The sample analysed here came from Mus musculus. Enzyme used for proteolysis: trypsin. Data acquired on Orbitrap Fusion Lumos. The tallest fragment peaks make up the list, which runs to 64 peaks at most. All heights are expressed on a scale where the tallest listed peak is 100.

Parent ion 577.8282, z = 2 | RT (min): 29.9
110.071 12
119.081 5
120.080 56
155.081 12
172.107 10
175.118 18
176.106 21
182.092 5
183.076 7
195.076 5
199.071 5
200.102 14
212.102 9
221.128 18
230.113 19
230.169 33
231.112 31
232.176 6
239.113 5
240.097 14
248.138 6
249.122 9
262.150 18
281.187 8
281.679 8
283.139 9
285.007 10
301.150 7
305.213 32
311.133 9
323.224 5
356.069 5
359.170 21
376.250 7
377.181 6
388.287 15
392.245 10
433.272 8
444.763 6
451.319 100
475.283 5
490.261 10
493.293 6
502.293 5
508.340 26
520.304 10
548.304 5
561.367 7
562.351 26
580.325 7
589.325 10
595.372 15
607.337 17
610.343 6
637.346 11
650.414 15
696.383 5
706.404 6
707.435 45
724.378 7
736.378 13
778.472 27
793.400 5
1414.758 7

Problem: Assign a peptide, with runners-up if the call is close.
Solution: FTQAGAQK(tmtpro), secure, 99%

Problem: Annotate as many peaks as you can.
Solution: Imm-F 120.080 | AGA internal 200.102 | a2 221.128 | b2-H2O 231.112 | b2 249.122 | TQA-H2O internal 283.139 | TQA internal 301.150 | tag ion 305.213 | b3-H2O 359.170 | b3 377.181 | y1 451.319 | y2-H2O 561.367 | y2-NH3 562.351 | y3 650.414 | y4 707.435 | y5 778.472

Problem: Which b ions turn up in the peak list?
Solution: b2 and b3.

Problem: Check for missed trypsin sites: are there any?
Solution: None were missed.

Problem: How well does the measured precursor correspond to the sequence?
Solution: The m/z calculates to 577.8281, so the error is +0.2 ppm.